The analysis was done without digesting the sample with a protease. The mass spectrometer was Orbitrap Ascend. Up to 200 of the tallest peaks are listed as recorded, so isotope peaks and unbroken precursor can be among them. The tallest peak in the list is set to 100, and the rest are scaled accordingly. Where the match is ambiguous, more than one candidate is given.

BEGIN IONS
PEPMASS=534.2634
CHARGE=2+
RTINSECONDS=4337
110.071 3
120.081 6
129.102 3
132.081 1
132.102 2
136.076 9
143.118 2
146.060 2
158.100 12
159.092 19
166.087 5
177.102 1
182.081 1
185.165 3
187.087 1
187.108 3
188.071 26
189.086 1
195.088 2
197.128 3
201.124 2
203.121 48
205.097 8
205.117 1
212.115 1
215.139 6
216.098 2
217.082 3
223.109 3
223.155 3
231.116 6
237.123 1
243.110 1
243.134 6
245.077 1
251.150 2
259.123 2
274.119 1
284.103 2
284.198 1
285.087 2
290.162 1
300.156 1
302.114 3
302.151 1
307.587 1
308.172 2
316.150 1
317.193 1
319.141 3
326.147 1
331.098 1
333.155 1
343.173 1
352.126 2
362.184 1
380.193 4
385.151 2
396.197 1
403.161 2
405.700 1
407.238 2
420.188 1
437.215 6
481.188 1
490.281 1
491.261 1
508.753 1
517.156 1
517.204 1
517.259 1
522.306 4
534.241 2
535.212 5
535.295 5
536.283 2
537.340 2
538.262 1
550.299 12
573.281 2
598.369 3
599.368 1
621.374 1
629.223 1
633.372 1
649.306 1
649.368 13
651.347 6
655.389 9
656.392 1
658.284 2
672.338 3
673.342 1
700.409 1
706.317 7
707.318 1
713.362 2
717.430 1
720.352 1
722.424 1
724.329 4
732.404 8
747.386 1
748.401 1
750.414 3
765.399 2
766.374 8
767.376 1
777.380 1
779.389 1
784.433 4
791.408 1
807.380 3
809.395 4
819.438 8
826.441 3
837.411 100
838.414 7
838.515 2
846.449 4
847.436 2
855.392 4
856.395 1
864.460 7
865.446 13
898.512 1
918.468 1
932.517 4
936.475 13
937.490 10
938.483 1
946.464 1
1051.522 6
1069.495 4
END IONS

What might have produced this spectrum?
MVADRFSEL - 0.99

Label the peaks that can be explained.
120.08	imm(F)
132.10	y1
203.12	a2
231.12	b2
243.13	y2-H2O
302.15	b3
343.17	internal-ADR
573.28	b5
651.35	y5
720.35	b6
766.37	y6
767.38	y6 isotope
779.39	a7
807.38	b7
837.41	y7
838.41	y7 isotope
918.47	y8-H2O
936.48	y8
Apparently also in the isolation window: IEHGIVTNW/2 at m/z 534.78, with y1 205.10, y2 319.14, b3 380.19, y3 420.19, b4 437.22, b5 550.30, b6 649.37, b7 750.41, b8 864.46